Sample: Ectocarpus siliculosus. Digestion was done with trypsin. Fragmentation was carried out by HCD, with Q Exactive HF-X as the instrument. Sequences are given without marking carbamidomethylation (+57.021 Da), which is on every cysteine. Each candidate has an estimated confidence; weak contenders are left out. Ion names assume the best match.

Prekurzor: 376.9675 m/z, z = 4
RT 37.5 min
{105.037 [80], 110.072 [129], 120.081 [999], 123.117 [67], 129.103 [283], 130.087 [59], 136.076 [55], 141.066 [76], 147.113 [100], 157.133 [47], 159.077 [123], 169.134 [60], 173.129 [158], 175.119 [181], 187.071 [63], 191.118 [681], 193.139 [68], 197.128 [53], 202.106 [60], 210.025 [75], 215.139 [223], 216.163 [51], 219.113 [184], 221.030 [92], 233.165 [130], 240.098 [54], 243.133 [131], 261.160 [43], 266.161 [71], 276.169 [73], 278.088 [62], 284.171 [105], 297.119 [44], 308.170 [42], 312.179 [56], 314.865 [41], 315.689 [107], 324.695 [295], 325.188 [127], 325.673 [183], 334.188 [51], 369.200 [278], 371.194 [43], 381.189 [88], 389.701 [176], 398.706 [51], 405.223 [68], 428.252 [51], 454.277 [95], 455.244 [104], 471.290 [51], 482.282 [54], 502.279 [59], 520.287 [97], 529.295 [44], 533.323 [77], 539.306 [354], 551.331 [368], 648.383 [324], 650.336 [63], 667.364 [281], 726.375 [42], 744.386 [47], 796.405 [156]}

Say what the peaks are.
{"y1 +K": 147.113, "y2 +H": 284.171, "y4 +GL": 454.277, "y5 +P": 551.331, "y5 2+": 276.169, "y6 +P": 648.383, "y6 2+": 324.695, "y10 2+": 539.306, "b2 +AD": 187.071, "b4 +KL": 428.252, "b5 +T": 529.295, "b7 +QS": 744.386, "y1-H2O": 129.103, "y1-NH3": 130.087, "y2-H2O": 266.161, "b7-H2O": 726.375, "a2": 159.077, "int. GLH": 308.170, "int. PGLH": 405.223, "int. KLTQ": 471.290, "int. PPGLH": 502.279, "imm(H)": 110.072}

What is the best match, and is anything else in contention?
ADKLTQSLPPGLHK
Confidence in the match: 99%
Further peaks fit a co-eluting peptide: AFLEQGLGHR [z=3] - y1 175.119, b2 219.113, y2 312.179, y3 369.200, y4 482.282, y6 667.364, y7 796.405